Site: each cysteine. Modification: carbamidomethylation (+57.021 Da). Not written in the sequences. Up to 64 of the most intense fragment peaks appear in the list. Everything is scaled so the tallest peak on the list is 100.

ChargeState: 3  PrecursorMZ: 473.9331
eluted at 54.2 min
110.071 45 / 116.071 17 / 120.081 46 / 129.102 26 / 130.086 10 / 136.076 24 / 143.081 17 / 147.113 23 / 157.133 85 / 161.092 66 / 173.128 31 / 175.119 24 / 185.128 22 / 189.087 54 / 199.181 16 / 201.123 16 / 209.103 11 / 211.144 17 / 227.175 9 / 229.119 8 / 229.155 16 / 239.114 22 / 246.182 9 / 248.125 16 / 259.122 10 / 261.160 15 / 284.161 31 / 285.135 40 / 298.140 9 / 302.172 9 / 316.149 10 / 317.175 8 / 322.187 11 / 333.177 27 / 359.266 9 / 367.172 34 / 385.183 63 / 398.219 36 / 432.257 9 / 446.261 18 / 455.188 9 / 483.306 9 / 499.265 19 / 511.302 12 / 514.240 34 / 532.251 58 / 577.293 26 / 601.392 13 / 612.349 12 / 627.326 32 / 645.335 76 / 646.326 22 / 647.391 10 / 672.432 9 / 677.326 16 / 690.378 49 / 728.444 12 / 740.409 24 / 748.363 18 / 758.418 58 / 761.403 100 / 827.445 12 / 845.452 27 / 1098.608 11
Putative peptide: IAHPEEAAEILVK (confidence 0.99)
Modifications: none
Calculated monoisotopic mass: 1418.7769 Da
Intensity explained: 24%
Backbone bonds with an ion: 8 of 12
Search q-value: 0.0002
Precursor neutral mass: 1418.777 Da
Stretches of unproven order: I1-A2, P4-E6, E9-I10
Identified fragments:
110.071  imm H
129.102  y1-H2O+
130.086  y1-NH3+
147.113  y1+
157.133  a2+
185.128  b2+
229.155  y2-NH3+
246.182  y2+
322.187  b3+
359.266  y3+
601.392  y5+
645.335  y12-NH3++
672.432  y6+
677.326  b6+
748.363  b7+
1098.608  y10+

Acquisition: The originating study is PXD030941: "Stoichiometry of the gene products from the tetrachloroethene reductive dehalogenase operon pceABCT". Peptides were generated by digestion with trypsin. Data were collected on Orbitrap Exploris 480.